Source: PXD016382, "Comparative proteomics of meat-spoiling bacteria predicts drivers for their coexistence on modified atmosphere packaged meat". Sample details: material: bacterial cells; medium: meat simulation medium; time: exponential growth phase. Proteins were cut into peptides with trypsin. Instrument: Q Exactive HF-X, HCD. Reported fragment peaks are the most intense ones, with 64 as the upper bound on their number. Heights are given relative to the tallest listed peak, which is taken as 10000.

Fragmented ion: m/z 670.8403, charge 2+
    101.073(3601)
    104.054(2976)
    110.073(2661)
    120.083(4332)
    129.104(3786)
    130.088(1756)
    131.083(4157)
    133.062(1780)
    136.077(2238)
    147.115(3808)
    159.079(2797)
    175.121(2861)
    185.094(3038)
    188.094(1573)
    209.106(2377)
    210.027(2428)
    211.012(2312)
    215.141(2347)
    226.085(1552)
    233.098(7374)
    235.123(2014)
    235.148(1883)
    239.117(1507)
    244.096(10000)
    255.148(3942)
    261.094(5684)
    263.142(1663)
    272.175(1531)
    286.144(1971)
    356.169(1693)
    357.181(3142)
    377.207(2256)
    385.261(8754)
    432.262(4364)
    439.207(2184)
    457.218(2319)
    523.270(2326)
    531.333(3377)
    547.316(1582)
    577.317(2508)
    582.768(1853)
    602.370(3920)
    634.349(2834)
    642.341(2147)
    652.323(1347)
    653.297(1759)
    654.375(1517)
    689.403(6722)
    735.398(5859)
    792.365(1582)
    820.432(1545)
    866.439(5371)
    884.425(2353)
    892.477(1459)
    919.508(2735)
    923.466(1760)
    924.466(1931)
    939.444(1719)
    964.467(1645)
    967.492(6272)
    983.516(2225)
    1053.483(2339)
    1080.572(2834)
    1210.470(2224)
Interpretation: EMLTMTSGLTEK (fairly high, 90%)
Modified residues: none; Elemental formula: C55H97N13O21S2; Calculated mass: 1339.6363 Da; Precursor error: +22.1 ppm; Backbone bonds with an ion: 8 of 11; Precursor neutral mass: 1339.666 Da; Order not fixed by the main ion series: E1-M2, G8-L9, T10-E11
Interpreted peaks: 233.10 a2; 967.49 y9; 735.40 y7; 261.09 b2; 866.44 y8; 147.12 y1; 129.10 y1-H2O; 104.05 immonium M; 634.35 y6; 1080.57 y10; 457.22 b4-H2O; 377.21 y3; 130.09 y1-NH3; 356.17 b3-H2O; 964.47 b9; 547.32 y5